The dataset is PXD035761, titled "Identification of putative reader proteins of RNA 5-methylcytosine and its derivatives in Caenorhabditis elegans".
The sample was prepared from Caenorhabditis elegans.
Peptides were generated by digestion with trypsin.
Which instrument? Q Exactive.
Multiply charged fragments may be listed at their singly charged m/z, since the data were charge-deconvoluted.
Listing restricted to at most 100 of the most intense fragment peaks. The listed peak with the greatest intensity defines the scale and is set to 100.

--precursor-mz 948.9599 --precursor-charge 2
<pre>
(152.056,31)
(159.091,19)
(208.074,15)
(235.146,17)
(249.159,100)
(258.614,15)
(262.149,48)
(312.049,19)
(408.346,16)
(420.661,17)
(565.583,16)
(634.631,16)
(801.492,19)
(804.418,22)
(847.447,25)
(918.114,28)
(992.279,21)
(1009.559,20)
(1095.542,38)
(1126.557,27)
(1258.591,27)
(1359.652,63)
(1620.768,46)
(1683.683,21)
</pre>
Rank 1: YLGGFTYYQISNLDSR
How sure: fairly high, 90%
Modifications: none | Molecular formula: C87H125N21O27 | Calculated mass: 1895.9054 Da | Cleavages seen: 6 of 15 | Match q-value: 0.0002 | From protein: ABC transporter domain-containing protein (pmp-1, Q18597) | Residues: 174-189 | Protein's organism: Caenorhabditis elegans | Measured neutral mass: 1895.905 Da
Peaks accounted for: 262.149 y2 | 804.418 y7 | 1095.542 y9 | 1258.591 y10 | 1359.652 y11 | 1620.768 y14 | 249.159 a2